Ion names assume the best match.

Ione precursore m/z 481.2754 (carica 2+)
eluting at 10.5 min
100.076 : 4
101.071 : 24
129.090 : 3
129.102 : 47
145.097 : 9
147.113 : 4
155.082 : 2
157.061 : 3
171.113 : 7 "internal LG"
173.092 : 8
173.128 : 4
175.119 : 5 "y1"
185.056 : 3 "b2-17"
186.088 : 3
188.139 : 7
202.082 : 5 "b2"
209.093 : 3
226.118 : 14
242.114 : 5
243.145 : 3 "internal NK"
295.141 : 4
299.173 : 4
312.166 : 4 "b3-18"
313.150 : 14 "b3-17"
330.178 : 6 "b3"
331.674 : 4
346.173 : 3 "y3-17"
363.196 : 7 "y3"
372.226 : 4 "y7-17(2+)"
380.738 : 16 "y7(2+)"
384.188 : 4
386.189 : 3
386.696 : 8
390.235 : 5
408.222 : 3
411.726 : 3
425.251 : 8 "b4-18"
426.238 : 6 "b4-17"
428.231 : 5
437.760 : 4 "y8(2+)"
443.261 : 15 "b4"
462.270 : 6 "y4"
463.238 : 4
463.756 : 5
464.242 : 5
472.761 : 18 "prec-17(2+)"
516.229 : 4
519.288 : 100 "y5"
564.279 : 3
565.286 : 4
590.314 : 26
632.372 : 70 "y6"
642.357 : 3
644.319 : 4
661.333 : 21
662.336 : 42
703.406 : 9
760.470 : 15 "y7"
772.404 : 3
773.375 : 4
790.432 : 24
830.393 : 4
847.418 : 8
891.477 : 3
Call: SNKLGVSTR
How sure: 0.99
Modified residues: none; Calculated mass: 960.5352 Da; Precursor error: +1.0 ppm; Share of listed intensity explained: 47%; Bond coverage: 7 of 8; From protein: Large ribosomal subunit protein uL16 (rplP, B2UMT2); Species: Akkermansia muciniphila; Observed mass: 960.536 Da; Specificity: one end was not made by the enzyme; Order not shown by the fragments: S7-T8

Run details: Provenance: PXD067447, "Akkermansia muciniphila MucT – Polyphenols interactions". Biological source: Akkermansia muciniphila ATCC BAA-835. Experimental condition: strain: MucT (ATCC BAA-835); material: cells; medium: basal medium; treatment: vehicle control; time: 12 h. Protein digestion was performed with trypsin. Tandem mass spectra were obtained on Orbitrap Exploris 480 by means of HCD fragmentation.